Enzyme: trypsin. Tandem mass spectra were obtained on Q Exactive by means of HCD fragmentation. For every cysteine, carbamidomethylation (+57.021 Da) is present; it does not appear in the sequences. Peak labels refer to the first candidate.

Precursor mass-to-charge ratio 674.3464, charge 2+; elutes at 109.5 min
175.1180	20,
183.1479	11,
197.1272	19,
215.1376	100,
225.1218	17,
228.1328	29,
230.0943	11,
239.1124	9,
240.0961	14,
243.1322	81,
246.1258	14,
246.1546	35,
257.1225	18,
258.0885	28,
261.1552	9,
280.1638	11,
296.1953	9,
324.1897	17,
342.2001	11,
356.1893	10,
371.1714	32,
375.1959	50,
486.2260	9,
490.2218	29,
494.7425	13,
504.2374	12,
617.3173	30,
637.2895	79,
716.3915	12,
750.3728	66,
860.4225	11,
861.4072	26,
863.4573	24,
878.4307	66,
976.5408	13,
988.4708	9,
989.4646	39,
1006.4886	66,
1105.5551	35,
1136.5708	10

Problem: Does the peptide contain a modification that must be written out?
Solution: No modification to report.

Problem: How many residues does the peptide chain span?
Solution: It has 11 residues.

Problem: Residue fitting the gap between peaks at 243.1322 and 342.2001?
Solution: For a gap of 99.0679, the match is valine (V), with residue mass 99.0684.

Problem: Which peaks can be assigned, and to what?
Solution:
175.1180  y1 +R
246.1546  y2 +A
375.1959  y3 +E
490.2218  y4 +D
637.2895  y5 +F
750.3728  y6 +I
878.4307  y7 +Q
1006.4886  y8 +Q
1105.5551  y9 +V
243.1322  b2 +EL
342.2001  b3 +V
860.4225  y7-H2O
861.4072  y7-NH3
988.4708  y8-H2O
989.4646  y8-NH3
494.7425  y8-H2O^2
225.1218  b2-H2O
324.1897  b3-H2O
215.1376  a2
228.1328  int VQ
257.1225  int QQ
356.1893  int VQQ

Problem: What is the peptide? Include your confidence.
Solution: ELVQQIFDEAR [0.99]
Probably mixed in: LPCIFVIENNK (2+), giving y2 261.1552, b3 371.1714, y4 504.2374, y5 617.3173, y6 716.3915, y7 863.4573, y8 976.5408, y9 1136.5708